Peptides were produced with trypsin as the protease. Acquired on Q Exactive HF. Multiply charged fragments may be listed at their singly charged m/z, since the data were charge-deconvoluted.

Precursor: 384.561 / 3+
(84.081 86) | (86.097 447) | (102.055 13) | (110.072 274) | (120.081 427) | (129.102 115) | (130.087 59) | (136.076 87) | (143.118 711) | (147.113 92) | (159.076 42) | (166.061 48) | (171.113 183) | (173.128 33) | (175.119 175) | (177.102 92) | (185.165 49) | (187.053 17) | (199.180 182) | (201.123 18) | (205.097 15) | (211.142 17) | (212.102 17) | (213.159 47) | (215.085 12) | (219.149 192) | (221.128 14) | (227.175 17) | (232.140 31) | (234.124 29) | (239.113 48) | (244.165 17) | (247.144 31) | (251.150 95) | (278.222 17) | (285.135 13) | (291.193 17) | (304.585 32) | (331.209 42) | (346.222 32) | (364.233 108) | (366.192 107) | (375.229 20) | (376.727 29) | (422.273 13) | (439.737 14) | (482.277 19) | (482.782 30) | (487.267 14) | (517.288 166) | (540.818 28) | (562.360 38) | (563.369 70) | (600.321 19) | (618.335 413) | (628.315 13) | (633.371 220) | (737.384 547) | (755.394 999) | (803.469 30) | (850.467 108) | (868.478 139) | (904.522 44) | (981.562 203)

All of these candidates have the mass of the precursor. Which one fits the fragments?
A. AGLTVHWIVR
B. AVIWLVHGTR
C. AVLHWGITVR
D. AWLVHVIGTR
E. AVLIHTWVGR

E, peptide AVLIHTWVGR. Compare the matched b and y ions: 2 for A, 5 for B, 6 for C, 2 for D and 10 for E.

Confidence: very high
Peak assignments: [(755.39, "y6"), (143.12, "a2"), (737.38, "y6-H2O"), (86.10, "Imm-L/I"), (618.34, "y5"), (110.07, "Imm-H"), (981.56, "y8"), (171.11, "b2"), (199.18, "int LI-CO"), (175.12, "y1"), (517.29, "y4"), (868.48, "y7"), (364.23, "int LIH"), (850.47, "y7-H2O"), (251.15, "int IH"), (185.17, "int VL-CO"), (239.11, "int HT"), (213.16, "int VL"), (331.21, "y3"), (232.14, "y2"), (540.82, "y9^2"), (600.32, "y5-H2O"), (482.28, "y8-H2O^2"), (227.18, "int LI")]